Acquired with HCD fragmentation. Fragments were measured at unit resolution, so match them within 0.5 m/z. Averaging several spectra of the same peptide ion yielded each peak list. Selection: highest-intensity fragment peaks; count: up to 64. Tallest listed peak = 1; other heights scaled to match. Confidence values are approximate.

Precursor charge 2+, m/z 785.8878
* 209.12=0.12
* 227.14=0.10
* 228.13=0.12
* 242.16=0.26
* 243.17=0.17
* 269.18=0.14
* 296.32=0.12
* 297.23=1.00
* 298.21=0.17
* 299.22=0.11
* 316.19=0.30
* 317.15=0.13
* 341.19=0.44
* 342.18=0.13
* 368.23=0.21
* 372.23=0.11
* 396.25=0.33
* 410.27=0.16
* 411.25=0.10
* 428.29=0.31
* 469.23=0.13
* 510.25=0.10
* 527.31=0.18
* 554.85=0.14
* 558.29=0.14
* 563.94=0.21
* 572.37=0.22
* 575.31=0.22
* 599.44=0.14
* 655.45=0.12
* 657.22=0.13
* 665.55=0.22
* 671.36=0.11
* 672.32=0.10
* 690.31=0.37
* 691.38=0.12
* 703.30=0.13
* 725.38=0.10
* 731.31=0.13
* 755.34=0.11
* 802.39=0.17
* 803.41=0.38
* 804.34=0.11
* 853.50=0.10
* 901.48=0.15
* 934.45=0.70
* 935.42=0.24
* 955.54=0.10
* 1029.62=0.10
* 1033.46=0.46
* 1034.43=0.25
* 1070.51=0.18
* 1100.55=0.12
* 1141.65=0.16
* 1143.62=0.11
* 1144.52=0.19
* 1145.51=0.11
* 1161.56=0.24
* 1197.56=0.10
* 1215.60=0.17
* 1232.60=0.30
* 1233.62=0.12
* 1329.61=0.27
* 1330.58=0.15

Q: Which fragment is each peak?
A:
y3+ +HAN: 341.19
y4+ +S: 428.29
y5+ +F: 575.31
y6+ +D: 690.31
y7+ +I: 803.41
y8+ +M: 934.45
y9+ +V: 1033.46
y10+ +Q: 1161.56
y11+ +A: 1232.60
y12+ +P: 1329.61
y12++: 665.55
b3+ +AGL: 242.16
b5+ +PA: 410.27
b11+: 1143.62
y5-NH3+: 558.29
y10-NH3+: 1144.52
y11-NH3+: 1215.60
a6+: 510.25
a9+: 853.50
y6+ iso1: 691.38
y7+ iso1: 804.34
y8+ iso1: 935.42
y9+ iso1: 1034.43
y10-NH3+ iso1: 1145.51
y11+ iso1: 1233.62
y12+ iso1: 1330.58

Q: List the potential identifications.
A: AGLPAQVMIDFSHAN, confident

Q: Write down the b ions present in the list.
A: b3, b5 and b11.

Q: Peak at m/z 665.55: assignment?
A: m/z 665.55 is assigned as y12++, that is, the last 12 residues (PAQVMIDFSHAN), charge 2+.